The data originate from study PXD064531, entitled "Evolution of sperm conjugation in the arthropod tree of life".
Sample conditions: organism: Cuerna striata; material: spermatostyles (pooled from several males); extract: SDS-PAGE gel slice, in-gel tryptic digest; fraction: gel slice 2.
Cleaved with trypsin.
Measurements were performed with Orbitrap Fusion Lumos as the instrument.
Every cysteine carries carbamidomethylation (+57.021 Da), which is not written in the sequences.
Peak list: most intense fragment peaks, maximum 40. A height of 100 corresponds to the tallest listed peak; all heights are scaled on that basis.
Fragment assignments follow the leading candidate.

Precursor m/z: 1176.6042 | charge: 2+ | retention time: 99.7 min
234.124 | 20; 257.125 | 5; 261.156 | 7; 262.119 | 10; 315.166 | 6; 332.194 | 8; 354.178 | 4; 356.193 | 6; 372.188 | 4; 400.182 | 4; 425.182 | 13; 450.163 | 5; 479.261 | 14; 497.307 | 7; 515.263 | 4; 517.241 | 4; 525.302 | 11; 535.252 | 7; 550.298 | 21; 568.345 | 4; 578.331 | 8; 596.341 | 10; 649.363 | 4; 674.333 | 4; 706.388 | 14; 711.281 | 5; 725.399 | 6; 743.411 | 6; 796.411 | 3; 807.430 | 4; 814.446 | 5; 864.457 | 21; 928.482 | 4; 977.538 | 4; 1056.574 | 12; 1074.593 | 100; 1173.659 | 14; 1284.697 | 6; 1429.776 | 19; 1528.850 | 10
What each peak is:
234.12  a2
257.13  internal GAQ
261.16  y2
262.12  b2
315.17  y3-NH3
332.19  y3
356.19  internal VGAQ
425.18  b3
479.26  y4
525.30  internal PLGTGV
550.30  y5
578.33  y12-H2O²⁺
649.36  y6
706.39  y7
807.43  y8
864.46  y9
977.54  y10
1056.57  y11-H2O
1074.59  y11
1173.66  y12
1284.70  y13-NH3
1429.78  y15
1528.85  y16
Putative peptide: NFYGGN[+0.9840]GIVGAQVPLGTGVAFANK, probability 0.95
Monoisotopic mass: 2351.1910 Da | Mass error: +1.2 ppm | Cleavages seen: 15 of 23 | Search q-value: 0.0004 | Order not fixed by the main ion series: N1-F2, G4-I8, G10-Q12, N23-K24